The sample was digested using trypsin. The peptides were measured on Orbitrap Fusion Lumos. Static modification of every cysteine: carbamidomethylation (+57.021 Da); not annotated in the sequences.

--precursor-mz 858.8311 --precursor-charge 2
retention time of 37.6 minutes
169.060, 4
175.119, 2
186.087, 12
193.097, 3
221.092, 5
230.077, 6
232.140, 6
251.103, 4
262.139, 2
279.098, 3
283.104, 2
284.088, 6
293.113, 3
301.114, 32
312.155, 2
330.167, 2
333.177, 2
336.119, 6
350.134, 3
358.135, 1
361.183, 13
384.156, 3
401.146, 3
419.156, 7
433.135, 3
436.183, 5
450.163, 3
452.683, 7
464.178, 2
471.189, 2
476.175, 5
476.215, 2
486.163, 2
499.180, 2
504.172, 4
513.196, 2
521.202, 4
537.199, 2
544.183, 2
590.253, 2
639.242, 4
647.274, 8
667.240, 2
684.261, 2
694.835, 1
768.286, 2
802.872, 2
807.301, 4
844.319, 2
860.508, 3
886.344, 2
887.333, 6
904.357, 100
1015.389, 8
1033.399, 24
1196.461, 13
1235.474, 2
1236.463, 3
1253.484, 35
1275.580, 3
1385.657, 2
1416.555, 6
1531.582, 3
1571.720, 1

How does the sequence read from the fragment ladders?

The precursor ion at m/z 858.8311 carries charge 2+, so its neutral mass is 1715.648 Da.

Starting from water plus a proton (19.018), the y series reads from the C-terminus:
y1 175.119: +156.101 = R
y2 232.140: +57.021 = G
y3 361.183: +129.043 = E
y5 590.253: +229.070 = possibly D + N (order not shown)
y6 647.274: +57.021 = G
y7 807.301: +160.027 = C(+57.02)
y8 904.357: +97.056 = P
y9 1033.399: +129.042 = E
y10 1196.461: +163.062 = Y
y11 1253.484: +57.023 = G
y12 1416.555: +163.071 = Y
y13 1531.582: +115.027 = D
Mass difference, last y ion to MH+: 185.07 = possibly A + N, or G + Q (order not shown)

b series, N-terminal residue first, counted from a proton (1.007):
b2 186.087: +185.080 = possibly A + N, or G + Q (order not shown)
b3 301.114: +115.027 = D
b4 464.178: +163.064 = Y
b5 521.202: +57.024 = G
b6 684.261: +163.059 = Y

Partial sequence: [185.080]DYGYEPCG[229.070]EGR.

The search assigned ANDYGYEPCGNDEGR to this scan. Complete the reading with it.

185.080 = AN (calculated 185.080)
229.070 = ND (calculated 229.070)
The peptide's calculated mass is 1715.648 Da.

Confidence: 99%
Assigned peaks:
* 169.060 = b2-NH3
* 175.119 = y1
* 186.087 = b2
* 193.097 = int YG-CO
* 221.092 = int YG
* 230.077 = int ND
* 232.140 = y2
* 251.103 = int DY-CO
* 279.098 = int DY
* 283.104 = b3-H2O
* 284.088 = b3-NH3
* 293.113 = int YE
* 301.114 = b3
* 336.119 = int DYG
* 350.134 = int GYE
* 361.183 = y3
* 384.156 = int YGY
* 436.183 = a4
* 450.163 = int NDYG
* 452.683 = y8(2+)
* 464.178 = b4
* 499.180 = int DYGY
* 504.172 = b5-NH3
* 513.196 = int YGYE
* 521.202 = b5
* 544.183 = int PCGND
* 590.253 = y5
* 647.274 = y6
* 667.240 = b6-NH3
* 684.261 = b6
* 807.301 = y7
* 886.344 = y8-H2O
* 887.333 = y8-NH3
* 904.357 = y8
* 1015.389 = y9-H2O
* 1033.399 = y9
* 1196.461 = y10
* 1235.474 = y11-H2O
* 1236.463 = y11-NH3
* 1253.484 = y11
* 1416.555 = y12
* 1531.582 = y13